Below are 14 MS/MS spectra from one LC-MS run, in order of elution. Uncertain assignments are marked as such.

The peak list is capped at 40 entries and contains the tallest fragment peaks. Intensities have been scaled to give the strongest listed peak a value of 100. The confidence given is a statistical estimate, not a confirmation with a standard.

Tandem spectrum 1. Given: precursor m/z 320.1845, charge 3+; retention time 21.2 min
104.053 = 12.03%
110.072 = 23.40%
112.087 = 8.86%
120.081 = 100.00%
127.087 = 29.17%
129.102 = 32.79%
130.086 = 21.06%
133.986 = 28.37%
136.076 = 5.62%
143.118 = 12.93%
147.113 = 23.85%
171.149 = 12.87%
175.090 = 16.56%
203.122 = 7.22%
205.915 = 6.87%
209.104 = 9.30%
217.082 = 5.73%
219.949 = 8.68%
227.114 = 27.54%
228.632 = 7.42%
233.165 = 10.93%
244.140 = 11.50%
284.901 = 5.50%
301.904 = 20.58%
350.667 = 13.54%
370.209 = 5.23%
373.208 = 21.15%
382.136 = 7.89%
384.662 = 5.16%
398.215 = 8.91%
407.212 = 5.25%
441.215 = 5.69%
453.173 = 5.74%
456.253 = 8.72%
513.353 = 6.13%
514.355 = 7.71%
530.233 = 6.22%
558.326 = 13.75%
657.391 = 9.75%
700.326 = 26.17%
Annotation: y1 +K 147.113; y3 +PE 373.208; y5 +GK 558.326; y6 +V 657.391; y1-H2O 129.102; y1-NH3 130.086; b8-NH3^2+ 398.215; a2 175.090; M immonium 104.053
Top candidate: AMVVGKPEK (prob. 0.99)
Mods: none; Molecular formula: C42H75N11O12S; Theoretical neutral mass: 957.5317 Da; Taxon: Mus musculus; Observed mass: 957.532 Da

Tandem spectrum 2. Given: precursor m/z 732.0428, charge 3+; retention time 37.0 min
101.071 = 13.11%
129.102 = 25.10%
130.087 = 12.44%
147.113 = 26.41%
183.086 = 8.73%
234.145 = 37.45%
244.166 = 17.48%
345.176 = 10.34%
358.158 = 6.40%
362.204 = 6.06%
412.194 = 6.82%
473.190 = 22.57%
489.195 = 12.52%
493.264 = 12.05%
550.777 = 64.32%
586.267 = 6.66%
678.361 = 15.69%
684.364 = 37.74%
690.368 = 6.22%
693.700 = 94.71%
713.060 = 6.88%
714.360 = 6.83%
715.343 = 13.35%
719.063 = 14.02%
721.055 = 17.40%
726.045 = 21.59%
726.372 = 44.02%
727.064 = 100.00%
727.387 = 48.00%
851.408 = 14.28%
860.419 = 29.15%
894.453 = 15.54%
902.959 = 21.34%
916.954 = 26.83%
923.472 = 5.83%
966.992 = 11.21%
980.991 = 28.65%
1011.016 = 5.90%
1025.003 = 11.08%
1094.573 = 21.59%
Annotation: y1 +K 147.113; y2 +S 234.145; y3 +Q 362.204; y9 894.453; y11 +SL 1094.573; y20^3+ 693.700; b9^2+ 493.264; b10^2+ +D 550.777; b17^2+ 860.419; b18^2+ +L 916.954; b19^2+ +Q 980.991; y1-H2O 129.102; y1-NH3 130.087; y3-NH3 345.176; b17-H2O^2+ 851.408; parent-H2O^3+ 726.045; parent-NH3^3+ 726.372; Q immonium 101.071
Top candidate: DGLRRAQSTDSLGTSSSLQSK (prob. 0.90)
Mods: none; Molecular formula: C87H152N30O36; Theoretical neutral mass: 2193.0986 Da; Taxon: Mus musculus; Observed mass: 2193.107 Da

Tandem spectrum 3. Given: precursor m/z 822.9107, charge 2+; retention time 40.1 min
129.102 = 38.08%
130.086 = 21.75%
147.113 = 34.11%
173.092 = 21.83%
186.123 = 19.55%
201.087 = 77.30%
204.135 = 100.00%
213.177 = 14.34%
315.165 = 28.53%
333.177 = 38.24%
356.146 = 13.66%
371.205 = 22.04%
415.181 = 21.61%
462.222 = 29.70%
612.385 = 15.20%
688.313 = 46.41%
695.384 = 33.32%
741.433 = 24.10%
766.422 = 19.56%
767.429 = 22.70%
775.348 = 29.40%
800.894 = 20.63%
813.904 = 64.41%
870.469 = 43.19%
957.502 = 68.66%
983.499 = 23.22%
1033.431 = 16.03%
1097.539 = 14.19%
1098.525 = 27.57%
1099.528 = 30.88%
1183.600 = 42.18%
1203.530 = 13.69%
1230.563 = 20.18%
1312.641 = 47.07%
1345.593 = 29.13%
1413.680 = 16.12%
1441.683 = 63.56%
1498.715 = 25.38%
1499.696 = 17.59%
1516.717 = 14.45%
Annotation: y1 +K 147.113; y2 +G 204.135; y3 +E 333.177; y4 +E 462.222; y6 +PE 688.313; y7 +S 775.348; y9 +EE 1033.431; y11 +GL 1203.530; b6 612.385; b7 +E 741.433; b8 +E 870.469; b9 +S 957.502; b11 +PE 1183.600; b12 +E 1312.641; b13 +E 1441.683; b14 +G 1498.715; y1-H2O 129.102; y1-NH3 130.086; y2-H2O 186.123; y3-H2O 315.165; a13 1413.680; parent-H2O^2+ 813.904; int PEE 356.146
Top candidate: TRALGLEESPEEEGK (prob. 0.99)
Mods: none; Molecular formula: C68H113N19O28; Theoretical neutral mass: 1643.8002 Da; Taxon: Mus musculus; Observed mass: 1643.807 Da

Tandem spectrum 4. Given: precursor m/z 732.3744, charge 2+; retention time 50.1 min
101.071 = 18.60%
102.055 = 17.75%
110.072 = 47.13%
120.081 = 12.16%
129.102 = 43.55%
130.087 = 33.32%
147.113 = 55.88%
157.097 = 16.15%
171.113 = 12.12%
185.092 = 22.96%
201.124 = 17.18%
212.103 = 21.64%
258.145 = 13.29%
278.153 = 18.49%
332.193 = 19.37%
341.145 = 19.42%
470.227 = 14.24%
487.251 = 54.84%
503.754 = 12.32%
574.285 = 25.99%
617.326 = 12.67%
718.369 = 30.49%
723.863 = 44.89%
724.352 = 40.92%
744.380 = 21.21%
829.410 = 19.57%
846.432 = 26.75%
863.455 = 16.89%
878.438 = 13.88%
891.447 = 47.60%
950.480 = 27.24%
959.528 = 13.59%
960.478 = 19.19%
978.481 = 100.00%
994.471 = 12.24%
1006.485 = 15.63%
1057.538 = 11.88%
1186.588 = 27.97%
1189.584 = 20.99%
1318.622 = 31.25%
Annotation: y1 +K 147.113; y2 +M 278.153; b2 +AV 171.113; b10 1057.538; b11 +E 1186.588; y1-H2O 129.102; y1-NH3 130.087; y8-NH3 978.481; parent-NH3^2+ 723.863; E immonium 102.055; F immonium 120.081
Top candidate: AVNPSRGVFEEMK (prob. 0.90)
Mods: none; Molecular formula: C63H102N18O20S; Theoretical neutral mass: 1462.7238 Da; Taxon: Mus musculus; Observed mass: 1462.734 Da
Probably co-isolated: NRTVSWFSPNEK, charge 2, m/z 732.87; its peaks: y4 487.251; y5 574.285; b6 744.380; b7 891.447; b10 1189.584; b11 1318.622

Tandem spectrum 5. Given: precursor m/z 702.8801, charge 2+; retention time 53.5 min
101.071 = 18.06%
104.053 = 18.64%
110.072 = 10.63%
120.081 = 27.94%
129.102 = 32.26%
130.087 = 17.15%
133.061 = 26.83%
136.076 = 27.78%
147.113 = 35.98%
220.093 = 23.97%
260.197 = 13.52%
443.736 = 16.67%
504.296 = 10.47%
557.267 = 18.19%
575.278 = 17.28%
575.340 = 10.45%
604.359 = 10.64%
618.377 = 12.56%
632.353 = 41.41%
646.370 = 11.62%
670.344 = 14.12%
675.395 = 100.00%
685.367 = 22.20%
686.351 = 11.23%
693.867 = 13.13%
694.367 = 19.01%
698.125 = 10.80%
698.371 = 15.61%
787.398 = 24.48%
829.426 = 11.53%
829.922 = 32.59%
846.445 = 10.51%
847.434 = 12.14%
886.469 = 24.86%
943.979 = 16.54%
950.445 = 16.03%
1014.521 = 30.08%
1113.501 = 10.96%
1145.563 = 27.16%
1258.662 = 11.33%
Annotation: y1 +K 147.113; y2 +L 260.197; b7 787.398; b8 +V 886.469; b8^2+ 443.736; b9 +Q 1014.521; b10 +M 1145.563; y1-H2O 129.102; y1-NH3 130.087; parent-NH3^2+ 694.367; Q immonium 101.071; M immonium 104.053
Top candidate: RTVETEAVQMLK (prob. 0.90)
Mods: none; Molecular formula: C59H105N17O20S; Theoretical neutral mass: 1403.7442 Da; Taxon: Mus musculus; Observed mass: 1403.746 Da

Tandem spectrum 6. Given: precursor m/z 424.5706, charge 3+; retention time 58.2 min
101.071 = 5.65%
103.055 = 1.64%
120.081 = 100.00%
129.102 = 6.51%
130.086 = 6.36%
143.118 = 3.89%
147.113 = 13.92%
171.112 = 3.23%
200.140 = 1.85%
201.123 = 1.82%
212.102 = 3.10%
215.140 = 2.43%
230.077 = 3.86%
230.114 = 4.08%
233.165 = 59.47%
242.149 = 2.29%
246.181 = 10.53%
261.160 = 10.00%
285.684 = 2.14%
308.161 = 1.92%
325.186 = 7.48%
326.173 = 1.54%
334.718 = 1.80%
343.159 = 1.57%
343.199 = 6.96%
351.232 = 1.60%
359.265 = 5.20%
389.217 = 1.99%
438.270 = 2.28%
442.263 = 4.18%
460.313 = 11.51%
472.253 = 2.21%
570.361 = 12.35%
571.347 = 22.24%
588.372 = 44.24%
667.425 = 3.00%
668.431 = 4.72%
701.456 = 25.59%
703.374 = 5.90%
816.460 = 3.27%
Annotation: y1 +K 147.113; y6 703.374; y7 +L 816.460; b3 +LDN 343.159; y1-H2O 129.102; y1-NH3 130.086; a2 201.123
Top candidate: LDNLLGEVRDK (prob. 0.85)
Mods: none; Molecular formula: C54H94N16O19; Theoretical neutral mass: 1270.6881 Da; Taxon: Mus musculus; Observed mass: 1270.690 Da

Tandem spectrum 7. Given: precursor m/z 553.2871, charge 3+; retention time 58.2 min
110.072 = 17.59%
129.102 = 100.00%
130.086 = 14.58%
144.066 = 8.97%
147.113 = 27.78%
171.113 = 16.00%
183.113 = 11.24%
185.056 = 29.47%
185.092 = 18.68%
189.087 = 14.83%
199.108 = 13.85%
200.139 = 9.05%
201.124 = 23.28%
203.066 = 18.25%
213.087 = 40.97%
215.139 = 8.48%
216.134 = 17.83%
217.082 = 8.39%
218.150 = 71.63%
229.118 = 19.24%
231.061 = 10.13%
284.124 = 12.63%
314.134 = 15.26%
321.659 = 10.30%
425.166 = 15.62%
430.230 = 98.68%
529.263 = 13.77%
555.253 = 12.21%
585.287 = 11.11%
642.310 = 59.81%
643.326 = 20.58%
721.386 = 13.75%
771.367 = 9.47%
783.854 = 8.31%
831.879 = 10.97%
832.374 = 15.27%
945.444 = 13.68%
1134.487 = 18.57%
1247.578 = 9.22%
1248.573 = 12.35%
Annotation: y1 +K 147.113; y5 585.287; y13^2+ 721.386; b2 +DT 217.082; y1-H2O 129.102; y1-NH3 130.086; a2 189.087
Top candidate: DTSSRVIQSVSSYTK (prob. 0.60)
Observed mass: 1656.839 Da

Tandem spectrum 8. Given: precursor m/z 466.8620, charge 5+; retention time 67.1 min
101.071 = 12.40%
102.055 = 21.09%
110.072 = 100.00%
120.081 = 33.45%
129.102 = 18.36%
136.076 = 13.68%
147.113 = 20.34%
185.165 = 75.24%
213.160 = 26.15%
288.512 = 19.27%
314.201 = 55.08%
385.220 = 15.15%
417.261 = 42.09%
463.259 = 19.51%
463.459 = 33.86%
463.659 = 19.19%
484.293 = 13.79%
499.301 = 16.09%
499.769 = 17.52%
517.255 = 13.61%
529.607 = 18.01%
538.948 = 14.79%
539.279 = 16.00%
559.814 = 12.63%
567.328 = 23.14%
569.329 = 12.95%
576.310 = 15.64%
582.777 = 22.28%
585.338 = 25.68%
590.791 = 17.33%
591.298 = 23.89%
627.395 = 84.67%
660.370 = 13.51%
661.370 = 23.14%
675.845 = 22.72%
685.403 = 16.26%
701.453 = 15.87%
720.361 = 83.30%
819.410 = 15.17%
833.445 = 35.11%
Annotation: y1 +K 147.113; y4 +GGR 417.261; y6 +PL 627.395; y6^2+ 314.201; y8^3+ +HV 288.512; y1-H2O 129.102; b9-H2O^2+ 517.255; b10-H2O^2+ 590.791; b12-H2O^2+ 675.845; a1 102.055; parent-H2O^5+ 463.259; parent-NH3^5+ 463.459; H immonium 110.072; F immonium 120.081; parent-NH3^5+ isotope 463.659; b10-H2O^2+ isotope 591.298
Top candidate: EDLEGHRTLFIGVHVPLGGRK (prob. 0.60)
Observed mass: 2329.274 Da

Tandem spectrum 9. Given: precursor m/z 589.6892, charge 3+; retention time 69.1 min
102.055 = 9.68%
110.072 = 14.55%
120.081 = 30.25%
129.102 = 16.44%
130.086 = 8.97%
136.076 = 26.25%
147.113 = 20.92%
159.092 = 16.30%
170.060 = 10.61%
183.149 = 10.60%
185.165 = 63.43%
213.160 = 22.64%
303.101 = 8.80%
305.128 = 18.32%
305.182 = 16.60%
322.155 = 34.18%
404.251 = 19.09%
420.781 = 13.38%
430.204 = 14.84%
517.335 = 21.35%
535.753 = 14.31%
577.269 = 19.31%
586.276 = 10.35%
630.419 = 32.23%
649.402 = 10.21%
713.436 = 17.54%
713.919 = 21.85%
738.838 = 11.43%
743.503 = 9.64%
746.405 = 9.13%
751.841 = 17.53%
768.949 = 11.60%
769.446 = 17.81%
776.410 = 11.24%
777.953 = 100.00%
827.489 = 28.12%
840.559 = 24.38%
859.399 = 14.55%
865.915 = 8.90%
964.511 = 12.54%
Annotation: y1 +K 147.113; y11^2+ 649.402; y12^2+ +Q 713.436; y13^2+ +E 777.953; y14^2+ +V 827.489; b2 +LV 213.160; y1-H2O 129.102; y1-NH3 130.086; y13-H2O^2+ 768.949; a2 185.165; E immonium 102.055; y13-H2O^2+ isotope 769.446
Top candidate: LVEQLRIEAGIERIK (prob. 0.90)
Mods: none; Molecular formula: C78H139N23O23; Theoretical neutral mass: 1766.0414 Da; Taxon: Mus musculus; Observed mass: 1766.046 Da

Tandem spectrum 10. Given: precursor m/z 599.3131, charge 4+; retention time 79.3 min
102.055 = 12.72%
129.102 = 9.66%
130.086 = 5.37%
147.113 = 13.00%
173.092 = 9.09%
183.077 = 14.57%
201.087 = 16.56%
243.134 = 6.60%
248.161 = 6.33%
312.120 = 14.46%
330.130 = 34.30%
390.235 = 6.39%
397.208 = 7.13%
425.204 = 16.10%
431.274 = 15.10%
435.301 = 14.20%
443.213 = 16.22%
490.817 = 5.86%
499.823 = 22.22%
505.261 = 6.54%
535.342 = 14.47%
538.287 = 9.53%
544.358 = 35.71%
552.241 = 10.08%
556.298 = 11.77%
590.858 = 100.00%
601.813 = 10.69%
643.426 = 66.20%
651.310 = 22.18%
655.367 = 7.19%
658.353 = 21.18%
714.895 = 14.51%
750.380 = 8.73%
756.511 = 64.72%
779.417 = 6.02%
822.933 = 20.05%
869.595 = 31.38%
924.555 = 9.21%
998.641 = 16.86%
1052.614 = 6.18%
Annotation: y1 +K 147.113; y2 +T 248.161; y4 +AA 390.235; y5 +D 505.261; y11^2+ 601.813; y12^2+ +L 658.353; y13^2+ +L 714.895; y14^2+ +E 779.417; y15^2+ +S 822.933; b5 552.241; b6 +V 651.310; b7 +V 750.380; y1-H2O 129.102; y1-NH3 130.086; a1 102.055
Top candidate: EGHVEVVSELLQREANVDAATK (prob. 0.99)
Mods: none; Molecular formula: C101H168N30O37; Theoretical neutral mass: 2393.2187 Da; Taxon: Mus musculus; Observed mass: 2393.223 Da

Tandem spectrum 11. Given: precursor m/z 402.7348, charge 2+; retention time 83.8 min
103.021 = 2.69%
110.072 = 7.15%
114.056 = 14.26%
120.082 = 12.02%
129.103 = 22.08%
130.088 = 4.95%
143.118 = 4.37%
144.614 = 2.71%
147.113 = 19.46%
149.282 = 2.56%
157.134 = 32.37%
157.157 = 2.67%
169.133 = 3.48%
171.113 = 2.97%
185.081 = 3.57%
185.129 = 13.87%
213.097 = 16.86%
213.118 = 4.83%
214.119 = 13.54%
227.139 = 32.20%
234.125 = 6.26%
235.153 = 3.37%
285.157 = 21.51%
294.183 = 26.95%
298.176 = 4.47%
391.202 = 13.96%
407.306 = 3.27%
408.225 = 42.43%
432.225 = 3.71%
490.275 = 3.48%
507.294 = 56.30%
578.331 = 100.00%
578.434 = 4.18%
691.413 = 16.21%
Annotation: y1 +K 147.113; y2 +F 294.183; y3 +N 408.225; y4 +V 507.294; y5 +A 578.331; y6 +L 691.413; b1 +(ac)-A 114.056; b2 +L 227.139; b3 +A 298.176; y1-H2O 129.103; y1-NH3 130.088; y3-NH3 391.202; y4-NH3 490.275; int AV-CO 143.118; int LA-CO 157.134; int AV 171.113; int LA 185.129; int VN 214.119; int AVN 285.157; int AVNF 432.225; F immonium 120.082
Top candidate: (ac)-ALAVNFK (prob. 0.99)
Mods: acetylation on the N-terminus; Molecular formula: C38H61N9O10; Theoretical neutral mass: 803.4541 Da; Taxon: Mus musculus; Observed mass: 803.455 Da

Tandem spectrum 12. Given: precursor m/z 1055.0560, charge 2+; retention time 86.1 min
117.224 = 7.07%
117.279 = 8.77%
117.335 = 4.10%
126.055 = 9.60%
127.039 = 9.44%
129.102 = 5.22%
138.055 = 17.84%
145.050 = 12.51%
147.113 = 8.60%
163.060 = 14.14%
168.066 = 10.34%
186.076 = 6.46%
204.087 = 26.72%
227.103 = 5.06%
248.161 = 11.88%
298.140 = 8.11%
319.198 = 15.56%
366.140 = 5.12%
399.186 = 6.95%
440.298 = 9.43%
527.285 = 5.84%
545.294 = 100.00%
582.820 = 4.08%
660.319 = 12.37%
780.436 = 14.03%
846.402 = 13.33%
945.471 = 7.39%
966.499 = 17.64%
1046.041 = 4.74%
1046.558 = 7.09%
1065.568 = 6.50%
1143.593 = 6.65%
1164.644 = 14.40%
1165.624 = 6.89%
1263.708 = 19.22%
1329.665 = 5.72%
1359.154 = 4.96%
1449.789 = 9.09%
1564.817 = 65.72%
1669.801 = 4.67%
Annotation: y1 +K 147.113; y2 +T 248.161; y3 +A 319.198; y5 +PE 545.294; y6 +D 660.319; y7 +W 846.402; y8 +V 945.471; y10 +VV 1143.593; y12 +AD 1329.665; y16 1669.801; b4 440.298; b8 780.436; b10 +AD 966.499; b11 +V 1065.568; b12 +V 1164.644; b12^2+ 582.820; b13 +V 1263.708; b14 +W 1449.789; b15 +D 1564.817; y1-H2O 129.102; y5-H2O 527.285; parent-H2O^2+ 1046.041; int PE 227.103; int PEA 298.140; int PEAT 399.186
Top candidate: GRIIPGADADVVVWDPEATK (prob. 0.99)
Mods: none; Molecular formula: C94H149N25O30; Theoretical neutral mass: 2108.0902 Da; Taxon: Mus musculus; Observed mass: 2108.097 Da

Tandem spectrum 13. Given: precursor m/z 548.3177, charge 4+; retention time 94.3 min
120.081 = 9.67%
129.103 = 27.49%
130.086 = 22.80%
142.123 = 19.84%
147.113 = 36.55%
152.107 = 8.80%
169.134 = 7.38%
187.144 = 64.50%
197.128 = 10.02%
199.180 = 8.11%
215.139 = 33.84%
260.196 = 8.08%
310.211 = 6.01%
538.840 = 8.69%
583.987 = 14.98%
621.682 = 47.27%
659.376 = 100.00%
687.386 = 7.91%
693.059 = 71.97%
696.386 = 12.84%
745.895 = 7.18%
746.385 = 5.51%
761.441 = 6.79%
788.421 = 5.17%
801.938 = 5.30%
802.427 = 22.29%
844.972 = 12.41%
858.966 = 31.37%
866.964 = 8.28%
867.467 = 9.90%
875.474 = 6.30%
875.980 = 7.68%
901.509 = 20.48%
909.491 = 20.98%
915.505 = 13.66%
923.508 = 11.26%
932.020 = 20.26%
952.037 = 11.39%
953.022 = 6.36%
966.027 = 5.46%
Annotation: y1 +K 147.113; y2 +I 260.196; y15^2+ 875.474; y15^3+ 583.987; y16^2+ +L 932.020; y16^3+ 621.682; y17^3+ +I 659.376; y18^3+ +T 693.059; b2 +LT 215.139; b17^2+ 966.027; y1-H2O 129.103; y1-NH3 130.086; y15-NH3^2+ 866.964; y16-NH3^2+ 923.508; b2-H2O 197.128; b3-H2O 310.211; a2 187.144; y15-NH3^2+ isotope 867.467; y15^2+ isotope 875.980
Top candidate: LTILNDRGVGMLTRLYNIK (prob. 0.90)
Mods: none; Molecular formula: C97H168N28O27S; Theoretical neutral mass: 2189.2354 Da; Taxon: Mus musculus; Observed mass: 2189.242 Da

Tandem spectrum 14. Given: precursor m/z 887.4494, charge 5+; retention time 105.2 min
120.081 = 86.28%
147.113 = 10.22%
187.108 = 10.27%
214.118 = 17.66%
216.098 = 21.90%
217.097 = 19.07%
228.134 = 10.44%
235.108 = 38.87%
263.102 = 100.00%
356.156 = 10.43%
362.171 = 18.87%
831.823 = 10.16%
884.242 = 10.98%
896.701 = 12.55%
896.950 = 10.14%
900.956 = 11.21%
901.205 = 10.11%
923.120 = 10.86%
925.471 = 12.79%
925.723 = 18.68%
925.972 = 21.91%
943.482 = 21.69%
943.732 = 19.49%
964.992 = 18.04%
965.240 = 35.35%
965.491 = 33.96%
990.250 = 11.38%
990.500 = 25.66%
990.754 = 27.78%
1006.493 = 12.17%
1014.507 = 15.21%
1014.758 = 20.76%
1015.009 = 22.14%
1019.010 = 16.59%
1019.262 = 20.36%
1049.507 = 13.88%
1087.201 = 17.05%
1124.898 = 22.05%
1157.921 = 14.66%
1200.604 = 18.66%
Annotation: y1 +K 147.113; y24^3+ 923.120; y26^3+ +HI 1006.493; y27^3+ +E 1049.507; y28^3+ +I 1087.201; y29^3+ +L 1124.898; y30^3+ +V 1157.921; y31^3+ +Q 1200.604; b2 +FD 263.102; b3 +V 362.171; a2 235.108; int VN 214.118; int NT 216.098; int VQ 228.134; F immonium 120.081
Top candidate: FDVNTSAVQVLIEHIGNLDRAYEFAERCNEPAVWSQLAK (prob. 0.90)
Mods: none; Molecular formula: C197H302N54O61S; Theoretical neutral mass: 4432.1910 Da; Observed mass: 4432.211 Da

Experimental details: Sample organism: Mus musculus. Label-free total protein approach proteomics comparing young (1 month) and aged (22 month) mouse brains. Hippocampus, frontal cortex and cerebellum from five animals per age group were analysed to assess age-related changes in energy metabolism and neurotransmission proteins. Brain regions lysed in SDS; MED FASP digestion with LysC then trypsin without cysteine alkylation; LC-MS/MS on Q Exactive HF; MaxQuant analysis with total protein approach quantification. The sample: strain: C57BL/10J; extract: SDS lysate, MED FASP LysC and trypsin digest. The proteins underwent trypsin digestion. Mass spectrometer: Q Exactive HF. Fragmentation method: HCD.